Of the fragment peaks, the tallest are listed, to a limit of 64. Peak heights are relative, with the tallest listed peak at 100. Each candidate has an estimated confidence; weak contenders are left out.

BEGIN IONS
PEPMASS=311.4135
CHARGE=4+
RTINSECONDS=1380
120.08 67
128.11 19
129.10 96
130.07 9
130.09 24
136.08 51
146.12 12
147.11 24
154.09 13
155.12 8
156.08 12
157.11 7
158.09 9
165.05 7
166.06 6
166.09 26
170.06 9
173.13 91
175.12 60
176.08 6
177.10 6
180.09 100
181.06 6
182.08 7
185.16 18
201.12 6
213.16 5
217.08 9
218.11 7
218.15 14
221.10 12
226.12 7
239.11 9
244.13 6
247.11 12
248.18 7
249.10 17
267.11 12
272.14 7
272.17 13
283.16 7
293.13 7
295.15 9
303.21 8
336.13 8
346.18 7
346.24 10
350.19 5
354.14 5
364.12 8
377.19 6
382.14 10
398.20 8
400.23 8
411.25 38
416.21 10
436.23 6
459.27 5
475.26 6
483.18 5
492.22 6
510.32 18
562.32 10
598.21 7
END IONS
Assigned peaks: 129.10 -> y1-H2O+, 130.09 -> y1-NH3+, 147.11 -> y1+, 173.13 -> a2+, 201.12 -> b2+, 218.15 -> y2+, 346.24 -> y3+, 350.19 -> y6++, 562.32 -> y5+
Possible peptides:
* SIVDEHTDKAK [high]
Modified residues: none; Calculated monoisotopic mass: 1241.6252 Da; Intensity explained: 27%; Backbone bonds with an ion: 6 of 10; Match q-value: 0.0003; Precursor neutral mass: 1241.625 Da

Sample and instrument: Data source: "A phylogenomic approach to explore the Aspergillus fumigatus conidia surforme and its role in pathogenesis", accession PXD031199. The sample: material: conidial surface peptides (trypsin shaving); medium: potato dextrose agar. The sample was digested using trypsin. Spectrometer: Q Exactive HF.